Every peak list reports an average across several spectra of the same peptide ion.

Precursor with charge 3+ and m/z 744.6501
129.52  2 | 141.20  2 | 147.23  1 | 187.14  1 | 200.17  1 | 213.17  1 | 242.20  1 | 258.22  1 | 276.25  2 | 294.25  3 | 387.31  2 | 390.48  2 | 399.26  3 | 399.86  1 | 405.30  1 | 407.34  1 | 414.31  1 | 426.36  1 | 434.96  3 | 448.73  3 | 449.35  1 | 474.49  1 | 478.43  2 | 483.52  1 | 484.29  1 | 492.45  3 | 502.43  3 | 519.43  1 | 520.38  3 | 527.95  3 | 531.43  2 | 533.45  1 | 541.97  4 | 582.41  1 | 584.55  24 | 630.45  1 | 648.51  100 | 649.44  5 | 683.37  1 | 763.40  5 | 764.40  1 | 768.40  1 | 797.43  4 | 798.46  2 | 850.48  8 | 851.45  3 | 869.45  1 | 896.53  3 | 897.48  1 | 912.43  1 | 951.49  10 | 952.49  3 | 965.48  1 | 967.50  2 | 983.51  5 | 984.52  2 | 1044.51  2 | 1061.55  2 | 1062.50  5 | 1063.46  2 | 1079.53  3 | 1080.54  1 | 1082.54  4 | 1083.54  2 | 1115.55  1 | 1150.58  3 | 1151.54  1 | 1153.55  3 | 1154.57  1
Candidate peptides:
  ADPMSHETNVAQTSDGADEEK - confident
Calculated monoisotopic mass: 2230.9284 Da; Matched intensity: 64%; Order not fixed by the main ion series: A1-H6, E7-N9, G16-A17, D18-K21
Peak annotations: 492.45 = b9^2, 520.38 = y4, 541.97 = b10^2, 648.51 = y6, 649.44 = y6 M+1, 763.40 = y7, 764.40 = y7 M+1, 797.43 = y15^2, 850.48 = y8, 951.49 = y9, 952.49 = y9 M+1, 983.51 = b9, 984.52 = b9 M+1, 1062.50 = y10-NH3, 1063.46 = y10-NH3 M+1, 1079.53 = y10, 1080.54 = y10 M+1, 1082.54 = b10, 1083.54 = b10 M+1, 1150.58 = y11, 1151.54 = y11 M+1, 1153.55 = b11, 1154.57 = b11 M+1

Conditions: The sample was sourced from Zea mays. Fragmentation by HCD. Fragment tolerance: 0.5 m/z.